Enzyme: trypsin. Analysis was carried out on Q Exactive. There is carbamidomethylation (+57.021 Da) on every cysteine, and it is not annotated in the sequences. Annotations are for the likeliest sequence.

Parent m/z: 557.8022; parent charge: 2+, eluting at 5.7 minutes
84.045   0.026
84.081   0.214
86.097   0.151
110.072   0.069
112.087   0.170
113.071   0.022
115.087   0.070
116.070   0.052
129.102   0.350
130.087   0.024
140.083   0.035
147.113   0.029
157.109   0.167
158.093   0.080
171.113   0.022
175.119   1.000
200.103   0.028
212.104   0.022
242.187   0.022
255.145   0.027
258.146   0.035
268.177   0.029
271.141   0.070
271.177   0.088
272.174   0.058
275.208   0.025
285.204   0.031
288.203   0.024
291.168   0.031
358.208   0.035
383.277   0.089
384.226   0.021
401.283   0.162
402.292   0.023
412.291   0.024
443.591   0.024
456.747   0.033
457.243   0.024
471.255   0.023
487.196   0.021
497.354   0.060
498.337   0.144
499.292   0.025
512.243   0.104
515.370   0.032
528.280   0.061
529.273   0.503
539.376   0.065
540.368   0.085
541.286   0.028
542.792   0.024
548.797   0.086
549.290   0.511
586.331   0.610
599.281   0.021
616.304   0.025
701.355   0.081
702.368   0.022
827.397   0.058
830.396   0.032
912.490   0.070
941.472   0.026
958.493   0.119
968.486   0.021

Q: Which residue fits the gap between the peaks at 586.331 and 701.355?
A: The difference is 115.024, which corresponds to aspartate (D), residue mass 115.027.

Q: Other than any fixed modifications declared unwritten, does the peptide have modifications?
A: No modification to report.

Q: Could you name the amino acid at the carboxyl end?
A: Arginine, R.

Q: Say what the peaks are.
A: 175.119 (y1), 288.203 (y2), 499.292 (y4), 586.331 (y5), 701.355 (y6), 830.396 (y7), 958.493 (y8), 285.204 (b2), 529.273 (b4), 616.304 (b5), 827.397 (b7), 157.109 (y1-18), 158.093 (y1-17), 271.177 (y2-17), 941.472 (y8-17), 268.177 (b2-17), 512.243 (b4-17), 599.281 (b5-17), 548.797 (prec-18^2), 549.290 (prec-17^2), 212.104 (internal PN), 258.146 (internal KE), 84.045 (imm(E-18)), 84.081 (imm(K-17)), 86.097 (imm(L/I)), 112.087 (imm(R-17))

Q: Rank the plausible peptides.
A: RKEDSPNLR
Estimated confidence: 99%